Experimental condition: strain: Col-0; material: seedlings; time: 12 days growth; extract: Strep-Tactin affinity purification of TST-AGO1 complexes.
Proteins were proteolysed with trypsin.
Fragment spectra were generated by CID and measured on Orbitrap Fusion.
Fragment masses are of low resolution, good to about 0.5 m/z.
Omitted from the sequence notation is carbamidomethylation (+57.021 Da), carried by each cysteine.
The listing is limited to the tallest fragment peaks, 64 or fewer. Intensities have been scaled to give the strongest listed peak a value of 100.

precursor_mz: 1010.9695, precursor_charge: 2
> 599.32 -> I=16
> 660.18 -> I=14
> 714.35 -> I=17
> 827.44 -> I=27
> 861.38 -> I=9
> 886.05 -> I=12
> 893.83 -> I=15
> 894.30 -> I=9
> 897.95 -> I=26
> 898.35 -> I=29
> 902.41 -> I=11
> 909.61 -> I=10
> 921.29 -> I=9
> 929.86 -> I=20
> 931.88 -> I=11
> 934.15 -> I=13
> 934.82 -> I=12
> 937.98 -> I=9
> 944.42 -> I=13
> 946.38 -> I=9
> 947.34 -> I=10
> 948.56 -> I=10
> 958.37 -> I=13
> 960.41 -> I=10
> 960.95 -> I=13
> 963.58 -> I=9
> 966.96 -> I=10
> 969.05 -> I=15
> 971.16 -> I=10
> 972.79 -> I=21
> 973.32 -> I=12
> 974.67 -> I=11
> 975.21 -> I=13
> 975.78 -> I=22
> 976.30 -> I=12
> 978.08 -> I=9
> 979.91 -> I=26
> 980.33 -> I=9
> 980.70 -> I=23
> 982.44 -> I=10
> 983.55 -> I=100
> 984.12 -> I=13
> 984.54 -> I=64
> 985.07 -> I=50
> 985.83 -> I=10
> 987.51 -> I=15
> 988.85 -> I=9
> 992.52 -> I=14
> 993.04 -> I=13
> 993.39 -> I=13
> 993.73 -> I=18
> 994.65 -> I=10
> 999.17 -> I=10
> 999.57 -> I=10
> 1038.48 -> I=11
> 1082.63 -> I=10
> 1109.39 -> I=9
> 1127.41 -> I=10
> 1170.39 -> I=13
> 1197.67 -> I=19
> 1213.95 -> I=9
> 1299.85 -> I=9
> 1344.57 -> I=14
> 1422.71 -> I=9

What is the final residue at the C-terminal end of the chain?
Arginine, R.

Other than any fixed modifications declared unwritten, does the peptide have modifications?
None.

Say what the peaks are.
y5 at 599.32, y6 at 714.35, y7 at 827.44, y9 at 983.55, b10 at 1038.48, y10 at 1082.63, y11 at 1197.67, y12 at 1344.57, b14 at 1422.71

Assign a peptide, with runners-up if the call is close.
#1 AYAENGAFDVGVLDSSSYR (very high)

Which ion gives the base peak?
The signal at m/z 983.55 is annotated y9: the last 9 residues (GVLDSSSYR), charge 1+.

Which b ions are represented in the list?
b10 and b14.

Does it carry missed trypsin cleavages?
No missed sites.